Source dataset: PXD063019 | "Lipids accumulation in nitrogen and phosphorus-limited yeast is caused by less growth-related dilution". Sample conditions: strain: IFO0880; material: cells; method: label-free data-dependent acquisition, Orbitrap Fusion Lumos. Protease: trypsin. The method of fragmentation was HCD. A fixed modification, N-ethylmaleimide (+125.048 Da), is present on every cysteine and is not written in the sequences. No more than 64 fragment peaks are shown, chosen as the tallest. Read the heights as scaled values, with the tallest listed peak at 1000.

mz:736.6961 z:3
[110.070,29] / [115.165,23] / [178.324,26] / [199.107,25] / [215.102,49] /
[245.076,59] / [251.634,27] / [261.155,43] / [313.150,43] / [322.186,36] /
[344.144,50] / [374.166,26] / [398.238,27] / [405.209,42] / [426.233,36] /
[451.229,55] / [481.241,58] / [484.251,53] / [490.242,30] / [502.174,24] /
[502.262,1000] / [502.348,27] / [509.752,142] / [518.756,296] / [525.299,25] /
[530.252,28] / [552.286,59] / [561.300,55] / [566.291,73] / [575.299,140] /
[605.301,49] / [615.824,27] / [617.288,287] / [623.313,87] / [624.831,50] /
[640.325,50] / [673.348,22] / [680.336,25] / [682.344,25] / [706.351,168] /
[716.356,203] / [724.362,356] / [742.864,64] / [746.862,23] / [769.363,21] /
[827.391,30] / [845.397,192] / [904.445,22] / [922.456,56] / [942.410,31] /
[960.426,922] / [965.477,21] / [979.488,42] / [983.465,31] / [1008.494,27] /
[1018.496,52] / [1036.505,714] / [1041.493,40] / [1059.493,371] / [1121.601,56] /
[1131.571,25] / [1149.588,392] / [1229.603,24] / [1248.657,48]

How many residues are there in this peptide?
The peptide has 23 residues.

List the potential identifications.
ALHETATPTGGLVDEVDPGSGGK, confident

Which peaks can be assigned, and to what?
y6 at 502.262, y10 at 960.426, b11 at 1036.505, b12 at 1149.588, y11 at 1059.493, b7 at 724.362, b11++ at 518.756, y7 at 617.288, y8 at 716.356, y9 at 845.397, b7-H2O at 706.351, b11-H2O++ at 509.752, b12++ at 575.299, b6 at 623.313, b12-H2O++ at 566.291, y16++ at 742.864, internal DE at 245.076, b10-H2O++ at 481.241, a12 at 1121.601, b9 at 922.456, b4 at 451.229, y6-H2O at 484.251, b11-H2O at 1018.496, b13++ at 624.831, internal VDE at 344.144, b6-H2O at 605.301, internal VD at 215.102, b13 at 1248.657, internal PTGG at 313.150, y3 at 261.155, y5 at 405.209, b10 at 979.488, y11-H2O at 1041.493, b3 at 322.186, internal PTGGL at 426.233, y10-H2O at 942.410, y9-H2O at 827.391, b10++ at 490.242, imm H at 110.070, y11++ at 530.252, b13-H2O++ at 615.824, y6++ at 251.634, internal TP at 199.107, b12-H2O at 1131.571, b14++ at 682.344, internal PTGGLV at 525.299, y13 at 1229.603, b15++ at 746.862, b9-H2O at 904.445

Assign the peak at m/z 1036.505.
m/z 1036.505 corresponds to b11, i.e. the first 11 residues (ALHETATPTGG), charge 1+.

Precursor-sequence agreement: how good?
The calculated value is m/z 736.6975, and the resulting error is -1.9 ppm.

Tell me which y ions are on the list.
y3, y5, y6, y7, y8, y9, y10, y11, y13 and y16.

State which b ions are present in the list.
b3, b4, b6, b7, b9, b10, b11, b12, b13, b14 and b15.